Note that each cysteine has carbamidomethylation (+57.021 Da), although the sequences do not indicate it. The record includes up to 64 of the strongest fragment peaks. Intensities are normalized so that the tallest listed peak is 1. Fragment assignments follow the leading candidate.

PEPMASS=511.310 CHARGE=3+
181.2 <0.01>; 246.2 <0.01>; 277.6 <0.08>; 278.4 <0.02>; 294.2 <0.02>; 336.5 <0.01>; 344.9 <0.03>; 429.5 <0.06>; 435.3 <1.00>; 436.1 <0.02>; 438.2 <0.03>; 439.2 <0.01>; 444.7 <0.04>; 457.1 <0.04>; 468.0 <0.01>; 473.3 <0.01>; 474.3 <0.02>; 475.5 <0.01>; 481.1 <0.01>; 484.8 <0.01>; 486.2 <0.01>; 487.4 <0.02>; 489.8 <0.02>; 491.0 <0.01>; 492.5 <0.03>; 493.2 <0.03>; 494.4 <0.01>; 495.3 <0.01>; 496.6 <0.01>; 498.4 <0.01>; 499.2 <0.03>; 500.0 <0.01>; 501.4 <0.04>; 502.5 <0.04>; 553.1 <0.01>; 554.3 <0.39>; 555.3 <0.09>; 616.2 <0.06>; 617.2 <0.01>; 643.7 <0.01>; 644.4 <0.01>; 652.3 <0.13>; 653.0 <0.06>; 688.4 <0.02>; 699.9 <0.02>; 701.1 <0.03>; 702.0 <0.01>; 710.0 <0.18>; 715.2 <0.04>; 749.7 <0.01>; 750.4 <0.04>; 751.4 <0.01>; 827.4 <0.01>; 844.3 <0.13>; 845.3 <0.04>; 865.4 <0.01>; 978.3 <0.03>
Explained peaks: 277.6: y4++, 435.3: y10+++, 457.1: y3, 489.8: b8++, 554.3: y4, 555.3: y4 isotope, 652.3: y10++, 688.4: y5, 710.0: y11++, 715.2: b6, 844.3: b7, 845.3: b7 isotope, 978.3: b8
Candidates, best first:
1. IDNR[Label:13C(6)]PLEK[Label:13C(6)]PYIR[Label:13C(6)] (firm)
Modified residues: a heavy SILAC label on R4, a heavy SILAC label on K8 and a heavy SILAC label on R12; Formula: C50[13C]18H112N20O19; Monoisotopic mass: 1530.9016 Da; Intensity explained: 70%; Backbone bonds with an ion: 6 of 11; Protein: Protein PRRC2C (Prrc2c, Q3TLH4); Location: 1286-1297; Neutral mass: 1530.908 Da

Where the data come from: The sample analysed here came from Mus musculus. Experimental condition: strain: TtT/GF; material: cultured cells; silac mix: vehicle (light) and SB431542 TGFβ receptor I inhibitor (heavy); fraction: fraction 22. The protein sample was treated with trypsin for digestion. MS/MS acquired on LTQ Orbitrap. Expect fragment mass errors of up to 0.5 m/z.